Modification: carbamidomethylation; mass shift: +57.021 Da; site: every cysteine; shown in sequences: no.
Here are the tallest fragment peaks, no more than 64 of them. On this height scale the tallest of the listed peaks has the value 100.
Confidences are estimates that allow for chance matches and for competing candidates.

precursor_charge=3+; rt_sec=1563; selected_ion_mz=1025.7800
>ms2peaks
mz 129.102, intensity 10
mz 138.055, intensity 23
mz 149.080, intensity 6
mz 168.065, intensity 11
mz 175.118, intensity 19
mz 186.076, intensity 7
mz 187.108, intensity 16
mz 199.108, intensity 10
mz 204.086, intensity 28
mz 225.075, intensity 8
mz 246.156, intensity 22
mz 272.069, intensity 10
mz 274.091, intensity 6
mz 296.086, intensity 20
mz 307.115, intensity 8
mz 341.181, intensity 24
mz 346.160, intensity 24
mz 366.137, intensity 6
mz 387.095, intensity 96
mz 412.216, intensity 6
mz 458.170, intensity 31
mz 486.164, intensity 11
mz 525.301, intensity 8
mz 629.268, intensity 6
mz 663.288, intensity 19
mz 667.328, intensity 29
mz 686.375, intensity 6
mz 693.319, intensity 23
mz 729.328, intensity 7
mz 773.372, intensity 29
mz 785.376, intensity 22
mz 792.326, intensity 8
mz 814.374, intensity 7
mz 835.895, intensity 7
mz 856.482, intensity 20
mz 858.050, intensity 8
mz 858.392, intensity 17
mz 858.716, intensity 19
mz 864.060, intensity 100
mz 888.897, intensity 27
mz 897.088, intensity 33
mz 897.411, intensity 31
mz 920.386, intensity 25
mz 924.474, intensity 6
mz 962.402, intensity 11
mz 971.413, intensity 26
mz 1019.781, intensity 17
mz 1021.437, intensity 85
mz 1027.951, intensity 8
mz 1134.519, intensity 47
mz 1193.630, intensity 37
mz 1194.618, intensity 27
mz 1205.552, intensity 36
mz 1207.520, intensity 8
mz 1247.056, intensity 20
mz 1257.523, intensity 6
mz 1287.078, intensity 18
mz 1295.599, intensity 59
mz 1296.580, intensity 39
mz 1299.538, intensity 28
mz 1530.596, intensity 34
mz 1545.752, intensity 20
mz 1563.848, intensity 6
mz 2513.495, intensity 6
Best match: [-17.0265]-QCDVPPNSRFDCAPDKAITQEQCEAR - high
Calculated mass: 3074.3281 Da
Precursor mass error: -3.2 ppm
Cleavages seen: 15 of 25
Measured neutral mass: 3074.318 Da
Fragment matches:
175.12	y1
246.16	y2
272.07	b2
341.18	int. PDK
387.10	b3
412.22	int. APDK
458.17	a4
486.16	b4
525.30	int. PDKAI
663.29	y5
667.33	y11++
773.37	y13++
792.33	y6
888.90	y15++
897.09	y23+++
920.39	y7
962.40	b17-H2O++
971.41	b17++
1019.78	p-H2O+++
1021.44	y8
1027.95	b18++
1134.52	y9
1205.55	y10
1247.06	y21++
1287.08	y22-NH3++
1295.60	y22++
1299.54	b11
1530.60	b13

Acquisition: Sample from Homo sapiens. Sample conditions: material: urine; clinical group: healthy; extract: protein fraction (ultrafiltration retentate, digested); fraction: fraction 6; method: LC-MS/MS, Q Exactive. The data were collected using HCD fragmentation.